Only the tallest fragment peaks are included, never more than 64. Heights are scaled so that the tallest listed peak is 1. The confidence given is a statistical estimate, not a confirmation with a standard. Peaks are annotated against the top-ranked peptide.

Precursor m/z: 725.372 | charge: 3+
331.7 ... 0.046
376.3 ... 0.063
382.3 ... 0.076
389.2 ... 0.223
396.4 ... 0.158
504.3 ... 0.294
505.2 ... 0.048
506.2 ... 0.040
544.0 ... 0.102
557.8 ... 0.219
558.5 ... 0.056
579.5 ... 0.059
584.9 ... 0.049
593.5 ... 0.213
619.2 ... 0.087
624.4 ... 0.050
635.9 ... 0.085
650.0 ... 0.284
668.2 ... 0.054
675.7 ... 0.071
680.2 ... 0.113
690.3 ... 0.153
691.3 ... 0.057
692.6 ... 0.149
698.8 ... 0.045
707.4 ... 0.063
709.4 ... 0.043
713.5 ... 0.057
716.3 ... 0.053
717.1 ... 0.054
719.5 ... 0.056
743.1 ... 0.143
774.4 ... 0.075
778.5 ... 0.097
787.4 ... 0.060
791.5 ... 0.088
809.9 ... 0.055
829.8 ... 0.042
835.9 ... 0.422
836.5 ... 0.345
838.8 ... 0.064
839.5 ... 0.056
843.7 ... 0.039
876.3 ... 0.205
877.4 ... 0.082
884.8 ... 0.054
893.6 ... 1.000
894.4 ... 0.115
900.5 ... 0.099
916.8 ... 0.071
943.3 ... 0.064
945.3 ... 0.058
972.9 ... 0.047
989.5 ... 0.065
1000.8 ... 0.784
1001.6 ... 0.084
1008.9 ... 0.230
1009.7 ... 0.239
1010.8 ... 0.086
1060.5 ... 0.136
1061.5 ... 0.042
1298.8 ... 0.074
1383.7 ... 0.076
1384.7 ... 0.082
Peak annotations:
389.2	y3
504.3	y4
619.2	y5
690.3	y6
876.3	y7
989.5	y8
1060.5	y9
1383.7	y12
692.6	y12^2
331.7	b3^2
791.5	b4
396.4	b4^2
557.8	b7^2
593.5	b8^2
1298.8	b9
650.0	b9^2
743.1	b10^2
778.5	b11^2
835.9	b12^2
893.6	b13^2
1000.8	b15^2
774.4	b4-17
505.2	y4 iso1
691.3	y6 iso1
877.4	y7 iso1
1061.5	y9 iso1
1384.7	y12 iso1
Possible peptides:
1. [+229.1629]-LYREPPEAIWADDVDR (prob. 99%)
Bond coverage: 10 of 15 | Protein match: Pyruvate kinase PKLR (Pklr, P12928) | Termini: one end was not made by the enzyme | Stretches of unproven order: L1-R3, P5-E7, V14-D15

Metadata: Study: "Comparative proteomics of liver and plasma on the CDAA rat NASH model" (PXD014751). The sample under study is from Rattus norvegicus. Sample details: strain: Han Wistar (RjHan:WI); time: 12 weeks on diet; diet: CDAA and CSAA animals mixed in one TMT plex. For digestion, trypsin was used. Instrument and fragmentation method: Orbitrap Fusion Lumos, CID. MS2 resolution: low (0.5 m/z tolerance).